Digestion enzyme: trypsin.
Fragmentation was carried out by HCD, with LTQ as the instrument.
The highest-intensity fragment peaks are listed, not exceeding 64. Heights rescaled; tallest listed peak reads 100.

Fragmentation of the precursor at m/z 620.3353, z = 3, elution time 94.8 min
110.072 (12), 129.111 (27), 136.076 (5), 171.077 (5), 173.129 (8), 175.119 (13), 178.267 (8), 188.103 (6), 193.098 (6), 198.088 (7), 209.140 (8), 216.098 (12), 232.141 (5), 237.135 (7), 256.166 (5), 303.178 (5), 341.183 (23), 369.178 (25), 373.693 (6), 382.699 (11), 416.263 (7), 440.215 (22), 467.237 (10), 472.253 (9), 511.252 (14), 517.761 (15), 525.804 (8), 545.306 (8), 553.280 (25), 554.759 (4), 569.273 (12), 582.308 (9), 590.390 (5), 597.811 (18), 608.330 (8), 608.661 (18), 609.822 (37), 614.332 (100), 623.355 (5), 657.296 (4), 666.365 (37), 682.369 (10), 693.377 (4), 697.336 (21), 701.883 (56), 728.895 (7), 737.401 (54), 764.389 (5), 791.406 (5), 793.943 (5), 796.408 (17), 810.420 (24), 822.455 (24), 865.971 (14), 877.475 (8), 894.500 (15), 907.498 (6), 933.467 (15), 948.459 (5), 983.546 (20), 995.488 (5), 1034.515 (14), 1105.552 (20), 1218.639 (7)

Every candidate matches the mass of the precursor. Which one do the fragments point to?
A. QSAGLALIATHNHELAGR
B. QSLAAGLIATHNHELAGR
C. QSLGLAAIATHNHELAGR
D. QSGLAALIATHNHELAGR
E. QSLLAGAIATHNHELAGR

Option: D; peptide: QSGLAALIATHNHELAGR.

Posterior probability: 99%
Fragment matches: 110.07 -> imm. H, 175.12 -> y1, 188.10 -> a2, 198.09 -> b2-H2O, 216.10 -> b2, 232.14 -> y2, 256.17 -> internal-LAA, 303.18 -> y3, 369.18 -> b4-NH3, 416.26 -> y4, 440.22 -> b5-NH3, 467.24 -> y8++, 511.25 -> b6-NH3, 517.76 -> y9++, 545.31 -> y5, 553.28 -> y10++, 609.82 -> y11++, 614.33 -> prec-H2O+++, 623.36 -> b7-H2O, 666.37 -> y12++, 682.37 -> y6, 701.88 -> y13++, 728.90 -> y14-NH3++, 737.40 -> y14++, 793.94 -> y15++, 796.41 -> y7, 822.46 -> y16++, 865.97 -> y17++, 933.47 -> y8, 1034.52 -> y9, 1105.55 -> y10, 1218.64 -> y11